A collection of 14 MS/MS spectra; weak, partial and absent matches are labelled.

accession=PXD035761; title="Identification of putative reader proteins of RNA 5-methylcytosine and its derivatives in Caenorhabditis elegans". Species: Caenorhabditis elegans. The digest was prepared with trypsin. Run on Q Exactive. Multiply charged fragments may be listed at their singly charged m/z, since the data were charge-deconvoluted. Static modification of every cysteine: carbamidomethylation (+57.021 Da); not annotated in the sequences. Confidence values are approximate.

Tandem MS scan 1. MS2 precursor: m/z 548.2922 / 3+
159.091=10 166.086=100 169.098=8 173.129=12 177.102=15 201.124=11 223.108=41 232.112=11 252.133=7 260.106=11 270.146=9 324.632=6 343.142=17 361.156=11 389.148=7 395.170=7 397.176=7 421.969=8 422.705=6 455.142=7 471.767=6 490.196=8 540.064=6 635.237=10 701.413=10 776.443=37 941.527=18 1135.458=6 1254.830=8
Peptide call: VTCVELPGPRPLTGF
Assignment confidence: 0.90
Modifications: only the fixed ones | Elemental formula: C74H119N19O21S | Mass error: -0.1 ppm | Organism: Caenorhabditis elegans | Residues the ladder does not order: V1-T2, V4-L6, P7-T13
Peak identities: 166.086 -> y(1), 173.129 -> a(2), 201.124 -> b(2), 223.108 -> y(2), 232.112 -> internal CV-28, 252.133 -> internal PGP, 260.106 -> internal CV, 343.142 -> b(3)-18, 361.156 -> b(3), 389.148 -> internal CVE, 490.196 -> internal TCVE, 941.527 -> y(9)

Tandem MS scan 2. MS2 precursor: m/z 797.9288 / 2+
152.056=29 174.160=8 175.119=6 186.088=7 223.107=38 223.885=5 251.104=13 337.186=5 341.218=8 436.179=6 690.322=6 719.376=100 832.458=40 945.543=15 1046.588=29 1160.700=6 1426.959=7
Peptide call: SYGQLTIIPSGMSLK
Assignment confidence: 0.90
Modifications: none | Elemental formula: C71H119N17O22S | Mass error: -0.4 ppm | Organism: Caenorhabditis elegans | Residues the ladder does not order: S1-Y2, G3-Q4, P9-K15
Peak identities: 186.088 -> internal GQ, 223.107 -> a(2), 251.104 -> b(2), 436.179 -> b(4), 719.376 -> y(7), 832.458 -> y(8), 945.543 -> y(9), 1046.588 -> y(10)

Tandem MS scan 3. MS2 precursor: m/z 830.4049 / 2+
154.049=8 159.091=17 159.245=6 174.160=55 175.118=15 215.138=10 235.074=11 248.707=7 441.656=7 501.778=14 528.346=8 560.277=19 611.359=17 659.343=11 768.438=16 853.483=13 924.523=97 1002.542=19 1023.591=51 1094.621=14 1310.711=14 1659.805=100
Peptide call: SM[+15.9949]DSEAVAELHSVLR
Assignment confidence: 0.99
Modifications: oxidation on M2 | Elemental formula: C68H114N20O26S | Mass error: +1.1 ppm | Organism: Caenorhabditis elegans | Residues the ladder does not order: S1-M2, S4-E5, E9-L10, H11-L14
Peak identities: 175.118 -> y(1), 235.074 -> b(2), 611.359 -> y(5), 853.483 -> y(7), 924.523 -> y(8), 1023.591 -> y(9), 1094.621 -> y(10), 1310.711 -> y(12)

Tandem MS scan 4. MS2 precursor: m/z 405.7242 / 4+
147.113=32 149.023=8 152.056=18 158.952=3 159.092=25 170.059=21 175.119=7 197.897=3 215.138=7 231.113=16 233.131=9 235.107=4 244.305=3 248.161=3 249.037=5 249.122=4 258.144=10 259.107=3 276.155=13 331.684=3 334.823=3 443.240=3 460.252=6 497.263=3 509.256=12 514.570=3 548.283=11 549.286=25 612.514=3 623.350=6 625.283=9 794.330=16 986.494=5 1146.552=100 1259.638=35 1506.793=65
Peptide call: LEAIRREEFDITK
Assignment confidence: 0.90
Modifications: none | Elemental formula: C71H118N20O23 | Mass error: -0.1 ppm | Organism: Caenorhabditis elegans | Residues the ladder does not order: E2-D10
Peak identities: 147.113 -> y(1), 215.138 -> a(2), 248.161 -> y(2), 1259.638 -> b(10), 1506.793 -> y(12)

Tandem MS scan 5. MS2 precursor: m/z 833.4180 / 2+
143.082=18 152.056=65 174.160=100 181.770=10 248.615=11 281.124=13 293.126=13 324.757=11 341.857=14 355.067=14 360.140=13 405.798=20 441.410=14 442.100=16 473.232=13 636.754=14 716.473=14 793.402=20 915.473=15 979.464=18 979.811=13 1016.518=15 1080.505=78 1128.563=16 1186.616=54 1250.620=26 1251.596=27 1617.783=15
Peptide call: AASSVGITDAVM[+15.9949]SWVR
Assignment confidence: 0.90
Modifications: oxidation on M12 | Elemental formula: C71H116N20O24S | Mass error: +1.3 ppm | Organism: Caenorhabditis elegans | Residues the ladder does not order: S3-V5, D9-A10, V11-R16
Peak identities: 143.082 -> b(2), 473.232 -> b(6), 793.402 -> y(6), 915.473 -> y(8)-64, 979.464 -> y(8), 1016.518 -> y(9)-64, 1080.505 -> y(9), 1186.616 -> y(11)-64, 1250.620 -> y(11)

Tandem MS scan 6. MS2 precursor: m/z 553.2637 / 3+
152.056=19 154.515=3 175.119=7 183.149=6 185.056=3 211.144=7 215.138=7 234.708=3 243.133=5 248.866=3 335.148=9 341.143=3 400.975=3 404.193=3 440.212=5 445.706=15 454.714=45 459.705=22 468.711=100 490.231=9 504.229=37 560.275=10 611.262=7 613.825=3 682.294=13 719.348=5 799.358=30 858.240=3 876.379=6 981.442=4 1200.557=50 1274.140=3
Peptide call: QSEIPLNGHAFECR
Assignment confidence: 0.90
Modifications: only the fixed ones | Elemental formula: C70H108N22O23S | Mass error: +0.9 ppm | Organism: Caenorhabditis elegans | Residues the ladder does not order: Q1-I4, P5-N7, G8-H9, F11-E12
Peak identities: 175.119 -> y(1), 335.148 -> y(2), 440.212 -> b(4)-18, 611.262 -> y(4), 682.294 -> y(5), 876.379 -> y(7), 1200.557 -> y(10)

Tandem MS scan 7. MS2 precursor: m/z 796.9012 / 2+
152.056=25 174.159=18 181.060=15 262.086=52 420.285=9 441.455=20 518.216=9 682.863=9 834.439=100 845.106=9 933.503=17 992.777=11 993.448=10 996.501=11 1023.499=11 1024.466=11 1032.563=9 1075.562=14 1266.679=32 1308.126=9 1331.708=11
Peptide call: NM[+15.9949]ADIVVPQEYGIK
Assignment confidence: 0.90
Modifications: oxidation on M2 | Elemental formula: C70H113N17O23S | Mass error: -2.4 ppm | Organism: Caenorhabditis elegans | Residues the ladder does not order: N1-M2, A3-I5, P8-K14
Peak identities: 262.086 -> b(2), 834.439 -> y(7), 933.503 -> y(8), 1032.563 -> y(9), 1331.708 -> y(12)

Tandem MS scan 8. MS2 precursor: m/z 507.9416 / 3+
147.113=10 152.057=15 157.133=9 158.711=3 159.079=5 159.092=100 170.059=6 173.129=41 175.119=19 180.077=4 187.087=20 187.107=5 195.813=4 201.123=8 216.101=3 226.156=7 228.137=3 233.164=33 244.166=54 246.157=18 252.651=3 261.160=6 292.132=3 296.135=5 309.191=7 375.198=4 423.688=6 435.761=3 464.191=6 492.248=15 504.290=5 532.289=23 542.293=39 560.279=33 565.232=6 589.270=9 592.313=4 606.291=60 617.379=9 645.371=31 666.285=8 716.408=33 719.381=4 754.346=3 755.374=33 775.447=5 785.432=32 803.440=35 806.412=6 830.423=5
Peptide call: FREVLASINTM[+15.9949]PK
Assignment confidence: 0.99
Modifications: oxidation on M11 | Elemental formula: C67H112N18O20S | Mass error: +0.6 ppm | Organism: Caenorhabditis elegans | Residues the ladder does not order: F1-V4, T10-M11
Peak identities: 147.113 -> y(1), 226.156 -> y(2)-18, 244.166 -> y(2), 492.248 -> y(4), 504.290 -> a(4), 532.289 -> b(4), 542.293 -> y(5)-64, 589.270 -> y(5)-17, 606.291 -> y(5), 617.379 -> a(5), 645.371 -> b(5), 716.408 -> b(6), 719.381 -> y(6), 775.447 -> a(7), 785.432 -> b(7)-18, 803.440 -> b(7), 806.412 -> y(7)

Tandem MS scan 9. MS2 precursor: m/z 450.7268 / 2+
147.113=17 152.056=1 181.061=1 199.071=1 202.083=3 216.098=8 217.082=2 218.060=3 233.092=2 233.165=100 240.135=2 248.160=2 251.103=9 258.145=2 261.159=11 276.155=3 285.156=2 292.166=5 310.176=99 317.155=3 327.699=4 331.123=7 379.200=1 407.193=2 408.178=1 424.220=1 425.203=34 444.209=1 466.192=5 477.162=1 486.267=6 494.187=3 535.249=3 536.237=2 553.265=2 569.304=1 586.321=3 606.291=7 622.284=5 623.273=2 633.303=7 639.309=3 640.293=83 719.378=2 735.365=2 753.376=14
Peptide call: FLSDYQK
Assignment confidence: 0.75
Peak identities: 147.113 -> y(1), 233.165 -> a(2), 258.145 -> y(2)-17, 261.159 -> b(2), 494.187 -> internal SDYQ, 535.249 -> y(4)-18, 536.237 -> y(4)-17, 553.265 -> y(4), 622.284 -> y(5)-18, 623.273 -> y(5)-17, 640.293 -> y(5), 735.365 -> y(6)-18, 753.376 -> y(6)

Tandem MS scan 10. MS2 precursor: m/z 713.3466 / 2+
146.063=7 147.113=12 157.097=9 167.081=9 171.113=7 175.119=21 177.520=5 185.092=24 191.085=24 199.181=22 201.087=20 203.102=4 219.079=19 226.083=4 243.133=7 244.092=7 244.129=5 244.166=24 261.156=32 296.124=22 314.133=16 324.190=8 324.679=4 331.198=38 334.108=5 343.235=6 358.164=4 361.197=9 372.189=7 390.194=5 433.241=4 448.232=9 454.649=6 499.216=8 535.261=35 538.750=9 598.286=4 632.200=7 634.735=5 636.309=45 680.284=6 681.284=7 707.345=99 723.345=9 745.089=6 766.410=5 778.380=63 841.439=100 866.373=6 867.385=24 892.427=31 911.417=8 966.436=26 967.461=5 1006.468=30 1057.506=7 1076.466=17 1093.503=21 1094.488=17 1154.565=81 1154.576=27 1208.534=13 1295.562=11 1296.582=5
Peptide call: EAAPSEPSQADVPK
Assignment confidence: 0.85
Modifications: none | Elemental formula: C60H96N16O24 | Mass error: +0.2 ppm | Organism: Caenorhabditis elegans | Residues the ladder does not order: E1-A2, S5-E6, P7-D11
Peak identities: 147.113 -> y(1), 201.087 -> b(2), 244.129 -> a(3), 244.166 -> y(2), 296.124 -> internal PSE-18, 314.133 -> internal PSE, 343.235 -> y(3), 499.216 -> internal PSQAD, 598.286 -> internal PSQADV, 841.439 -> y(8), 1057.506 -> y(10), 1154.565 -> y(11)

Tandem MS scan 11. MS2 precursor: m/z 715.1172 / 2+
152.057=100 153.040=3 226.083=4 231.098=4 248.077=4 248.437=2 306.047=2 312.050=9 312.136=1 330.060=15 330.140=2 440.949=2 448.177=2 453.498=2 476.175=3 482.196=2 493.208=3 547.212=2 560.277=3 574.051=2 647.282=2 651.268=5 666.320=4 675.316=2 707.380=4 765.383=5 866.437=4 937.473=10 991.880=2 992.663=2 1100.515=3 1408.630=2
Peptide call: unknown

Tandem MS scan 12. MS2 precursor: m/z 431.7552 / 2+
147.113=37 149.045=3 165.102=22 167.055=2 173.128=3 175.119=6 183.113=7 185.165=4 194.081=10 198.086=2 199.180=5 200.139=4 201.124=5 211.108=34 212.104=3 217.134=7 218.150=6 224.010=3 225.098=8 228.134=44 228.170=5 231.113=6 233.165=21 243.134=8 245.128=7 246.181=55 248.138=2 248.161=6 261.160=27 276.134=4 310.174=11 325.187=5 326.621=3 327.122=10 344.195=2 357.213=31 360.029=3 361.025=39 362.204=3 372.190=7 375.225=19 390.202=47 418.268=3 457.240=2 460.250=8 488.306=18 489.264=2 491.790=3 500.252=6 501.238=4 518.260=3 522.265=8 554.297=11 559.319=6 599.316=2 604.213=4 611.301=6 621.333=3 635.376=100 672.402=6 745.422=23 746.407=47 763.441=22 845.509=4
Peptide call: VQFIEVK
Assignment confidence: 0.98
Modifications: none | Elemental formula: C41H67N9O11 | Mass error: -0.2 ppm | Organism: Caenorhabditis elegans | Residues the ladder does not order: none
Peak identities: 147.113 -> y(1), 200.139 -> a(2), 211.108 -> b(2)-17, 228.134 -> b(2), 228.170 -> y(2)-18, 233.165 -> internal FI-28, 243.134 -> internal IE, 246.181 -> y(2), 248.138 -> internal QF-28, 261.160 -> internal FI, 276.134 -> internal QF, 357.213 -> y(3)-18, 372.190 -> internal FIE-18, 375.225 -> y(3), 390.202 -> internal FIE, 488.306 -> y(4), 518.260 -> internal QFIE, 599.316 -> b(5)-18, 635.376 -> y(5), 745.422 -> y(6)-18, 746.407 -> y(6)-17, 763.441 -> y(6)

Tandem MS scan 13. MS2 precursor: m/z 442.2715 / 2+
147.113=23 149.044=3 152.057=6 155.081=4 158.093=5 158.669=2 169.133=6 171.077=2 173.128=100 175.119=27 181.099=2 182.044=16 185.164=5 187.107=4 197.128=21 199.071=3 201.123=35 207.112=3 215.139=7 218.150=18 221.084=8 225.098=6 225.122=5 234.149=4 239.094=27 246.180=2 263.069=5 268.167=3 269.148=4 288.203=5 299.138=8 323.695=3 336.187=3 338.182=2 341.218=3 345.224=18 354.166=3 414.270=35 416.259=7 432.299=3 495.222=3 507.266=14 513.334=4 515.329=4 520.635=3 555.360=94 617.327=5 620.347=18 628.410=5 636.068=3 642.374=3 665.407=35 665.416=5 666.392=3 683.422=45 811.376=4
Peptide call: TVQPLGLR
Assignment confidence: 0.80
Peak identities: 158.093 -> y(1)-17, 173.128 -> a(2), 175.119 -> y(1), 201.123 -> b(2), 268.167 -> internal PLG, 288.203 -> y(2), 345.224 -> y(3), 555.360 -> y(5), 666.392 -> y(6)-17, 683.422 -> y(6)

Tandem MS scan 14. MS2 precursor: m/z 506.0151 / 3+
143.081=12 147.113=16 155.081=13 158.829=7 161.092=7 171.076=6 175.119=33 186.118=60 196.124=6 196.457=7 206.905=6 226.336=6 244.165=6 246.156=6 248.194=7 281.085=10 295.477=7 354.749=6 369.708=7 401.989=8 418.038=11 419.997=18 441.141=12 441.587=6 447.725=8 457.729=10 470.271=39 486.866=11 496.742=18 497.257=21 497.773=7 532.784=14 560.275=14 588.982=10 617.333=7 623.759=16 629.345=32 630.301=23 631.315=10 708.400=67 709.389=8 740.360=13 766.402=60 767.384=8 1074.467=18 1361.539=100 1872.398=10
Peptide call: unidentified